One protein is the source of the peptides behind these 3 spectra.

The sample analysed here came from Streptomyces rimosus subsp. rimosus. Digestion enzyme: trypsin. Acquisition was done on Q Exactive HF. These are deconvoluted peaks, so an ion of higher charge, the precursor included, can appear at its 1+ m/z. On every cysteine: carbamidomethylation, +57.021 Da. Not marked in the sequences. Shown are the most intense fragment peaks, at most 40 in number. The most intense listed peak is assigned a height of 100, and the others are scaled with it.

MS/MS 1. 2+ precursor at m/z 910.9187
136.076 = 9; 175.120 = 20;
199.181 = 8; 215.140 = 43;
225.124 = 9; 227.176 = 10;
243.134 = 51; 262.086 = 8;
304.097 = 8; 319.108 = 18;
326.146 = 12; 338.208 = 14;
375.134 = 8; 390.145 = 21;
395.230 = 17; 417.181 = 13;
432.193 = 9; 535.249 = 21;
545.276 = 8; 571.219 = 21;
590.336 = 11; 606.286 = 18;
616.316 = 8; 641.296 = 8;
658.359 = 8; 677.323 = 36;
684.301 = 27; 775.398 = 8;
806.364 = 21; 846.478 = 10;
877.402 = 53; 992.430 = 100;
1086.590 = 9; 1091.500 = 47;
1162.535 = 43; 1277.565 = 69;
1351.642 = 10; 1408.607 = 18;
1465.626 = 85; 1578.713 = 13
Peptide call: ELIGMDAVDAEAAGSSER (confident, 99%)
Matched peaks:
136.076 = 9 [unknown]; 175.120 = 20 [y1];
199.181 = 8 [int(LI-28)]; 215.140 = 43 [a2];
225.124 = 9 [b2-18]; 227.176 = 10 [int(LI)];
243.134 = 51 [b2]; 262.086 = 8 [unknown];
304.097 = 8 [int(GMD)]; 319.108 = 18 [unknown];
326.146 = 12 [unknown]; 338.208 = 14 [b3-18];
375.134 = 8 [int(GMDA)]; 390.145 = 21 [unknown];
395.230 = 17 [b4-18]; 417.181 = 13 [int(IGMD)];
432.193 = 9 [unknown]; 535.249 = 21 [y5];
545.276 = 8 [unknown]; 571.219 = 21 [unknown];
590.336 = 11 [unknown]; 606.286 = 18 [y6];
616.316 = 8 [unknown]; 641.296 = 8 [b6-18];
658.359 = 8 [unknown]; 677.323 = 36 [y7];
684.301 = 27 [unknown]; 775.398 = 8 [unknown];
806.364 = 21 [y8]; 846.478 = 10 [unknown];
877.402 = 53 [y9]; 992.430 = 100 [y10];
1086.590 = 9 [unknown]; 1091.500 = 47 [y11];
1162.535 = 43 [y12]; 1277.565 = 69 [y13];
1351.642 = 10 [unknown]; 1408.607 = 18 [y14];
1465.626 = 85 [y15]; 1578.713 = 13 [y16]

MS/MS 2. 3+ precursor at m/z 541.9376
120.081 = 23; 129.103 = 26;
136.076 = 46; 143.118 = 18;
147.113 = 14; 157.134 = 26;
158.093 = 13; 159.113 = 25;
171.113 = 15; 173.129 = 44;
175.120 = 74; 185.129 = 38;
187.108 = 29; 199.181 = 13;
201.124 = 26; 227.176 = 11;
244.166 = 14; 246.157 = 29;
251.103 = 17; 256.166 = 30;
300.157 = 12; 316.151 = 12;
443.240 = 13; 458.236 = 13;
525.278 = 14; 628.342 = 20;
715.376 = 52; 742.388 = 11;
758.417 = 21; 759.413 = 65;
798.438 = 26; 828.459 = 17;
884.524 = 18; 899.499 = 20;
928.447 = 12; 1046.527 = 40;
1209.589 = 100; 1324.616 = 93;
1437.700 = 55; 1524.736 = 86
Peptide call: VSIDYTADAEDLRR (confident, 99%)
Matched peaks:
120.081 = 23 [unknown]; 129.103 = 26 [unknown];
136.076 = 46 [imm(Y)]; 143.118 = 18 [unknown];
147.113 = 14 [unknown]; 157.134 = 26 [unknown];
158.093 = 13 [y1-17]; 159.113 = 25 [a2];
171.113 = 15 [unknown]; 173.129 = 44 [int(SI-28)];
175.120 = 74 [y1]; 185.129 = 38 [unknown];
187.108 = 29 [b2]; 199.181 = 13 [unknown];
201.124 = 26 [int(SI)]; 227.176 = 11 [unknown];
244.166 = 14 [unknown]; 246.157 = 29 [unknown];
251.103 = 17 [unknown]; 256.166 = 30 [unknown];
300.157 = 12 [unknown]; 316.151 = 12 [int(SID)];
443.240 = 13 [unknown]; 458.236 = 13 [unknown];
525.278 = 14 [unknown]; 628.342 = 20 [unknown];
715.376 = 52 [unknown]; 742.388 = 11 [y6-17];
758.417 = 21 [unknown]; 759.413 = 65 [y6];
798.438 = 26 [unknown]; 828.459 = 17 [unknown];
884.524 = 18 [unknown]; 899.499 = 20 [unknown];
928.447 = 12 [y8-17]; 1046.527 = 40 [y9];
1209.589 = 100 [y10]; 1324.616 = 93 [y11];
1437.700 = 55 [y12]; 1524.736 = 86 [y13]

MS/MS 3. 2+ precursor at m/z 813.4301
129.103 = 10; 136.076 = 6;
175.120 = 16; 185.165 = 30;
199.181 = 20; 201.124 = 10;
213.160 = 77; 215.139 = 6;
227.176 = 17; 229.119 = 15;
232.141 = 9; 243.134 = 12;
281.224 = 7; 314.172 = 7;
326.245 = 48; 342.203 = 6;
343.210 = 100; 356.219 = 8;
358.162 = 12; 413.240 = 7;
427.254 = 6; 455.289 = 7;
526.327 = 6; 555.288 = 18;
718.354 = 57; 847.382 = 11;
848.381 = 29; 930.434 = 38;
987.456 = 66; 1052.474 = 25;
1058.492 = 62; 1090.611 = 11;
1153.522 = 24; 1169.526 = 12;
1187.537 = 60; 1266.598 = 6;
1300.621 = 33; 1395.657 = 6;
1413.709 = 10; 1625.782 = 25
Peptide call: VLLIEAGPDYPDPAR (confident, 99%)
Matched peaks:
129.103 = 10 [unknown]; 136.076 = 6 [imm(Y)];
175.120 = 16 [y1]; 185.165 = 30 [a2];
199.181 = 20 [int(LL-28)]; 201.124 = 10 [unknown];
213.160 = 77 [b2]; 215.139 = 6 [int(IE-28)];
227.176 = 17 [int(LL)]; 229.119 = 15 [unknown];
232.141 = 9 [unknown]; 243.134 = 12 [int(IE)];
281.224 = 7 [unknown]; 314.172 = 7 [int(IEA)];
326.245 = 48 [b3]; 342.203 = 6 [unknown];
343.210 = 100 [y3]; 356.219 = 8 [int(LIE)];
358.162 = 12 [unknown]; 413.240 = 7 [unknown];
427.254 = 6 [int(LIEA)]; 455.289 = 7 [unknown];
526.327 = 6 [unknown]; 555.288 = 18 [y5];
718.354 = 57 [y6]; 847.382 = 11 [unknown];
848.381 = 29 [unknown]; 930.434 = 38 [y8];
987.456 = 66 [y9]; 1052.474 = 25 [unknown];
1058.492 = 62 [y10]; 1090.611 = 11 [unknown];
1153.522 = 24 [unknown]; 1169.526 = 12 [y11-18];
1187.537 = 60 [y11]; 1266.598 = 6 [unknown];
1300.621 = 33 [y12]; 1395.657 = 6 [unknown];
1413.709 = 10 [y13]; 1625.782 = 25 [unknown]

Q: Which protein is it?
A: Oxygen-dependent choline dehydrogenase (betA3, A0ABY3ZDF7).

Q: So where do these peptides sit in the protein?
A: VLLIEAGPDYPDPAR (31-45), VSIDYTADAEDLRR (388-401), ELIGMDAVDAEAAGSSER (424-441).

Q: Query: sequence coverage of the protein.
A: 47/527 residues (9%).